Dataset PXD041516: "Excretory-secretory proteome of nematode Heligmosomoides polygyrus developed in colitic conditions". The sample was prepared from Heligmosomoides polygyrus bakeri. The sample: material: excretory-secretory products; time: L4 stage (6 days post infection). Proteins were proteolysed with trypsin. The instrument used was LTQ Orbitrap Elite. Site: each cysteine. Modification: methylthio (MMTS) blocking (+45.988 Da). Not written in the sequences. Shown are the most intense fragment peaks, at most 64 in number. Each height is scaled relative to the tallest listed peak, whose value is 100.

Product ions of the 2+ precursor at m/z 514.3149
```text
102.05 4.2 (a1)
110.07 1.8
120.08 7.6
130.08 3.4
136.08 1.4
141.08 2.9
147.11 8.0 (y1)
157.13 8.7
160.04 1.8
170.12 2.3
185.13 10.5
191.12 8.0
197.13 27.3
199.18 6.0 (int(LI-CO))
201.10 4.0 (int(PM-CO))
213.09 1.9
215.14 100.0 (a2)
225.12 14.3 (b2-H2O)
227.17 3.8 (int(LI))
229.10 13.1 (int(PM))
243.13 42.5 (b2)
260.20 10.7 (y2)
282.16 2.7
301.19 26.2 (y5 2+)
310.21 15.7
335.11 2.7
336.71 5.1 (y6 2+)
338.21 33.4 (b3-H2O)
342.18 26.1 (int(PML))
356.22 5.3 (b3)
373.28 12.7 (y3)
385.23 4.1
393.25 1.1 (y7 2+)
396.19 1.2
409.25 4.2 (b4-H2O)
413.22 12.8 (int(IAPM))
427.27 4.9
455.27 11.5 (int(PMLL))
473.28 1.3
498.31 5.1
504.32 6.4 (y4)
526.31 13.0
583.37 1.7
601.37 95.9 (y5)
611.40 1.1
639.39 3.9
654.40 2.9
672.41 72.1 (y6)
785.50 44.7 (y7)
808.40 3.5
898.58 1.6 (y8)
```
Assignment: ELIAPMLLK, very strong
Calculated mass: 1026.6147 Da | Share of listed intensity explained: 80% | From protein: D-lactate dehydratase (HPBE_LOCUS6647, A0A183FID5) | Protein positions: 176-184 | Order not shown by the fragments: none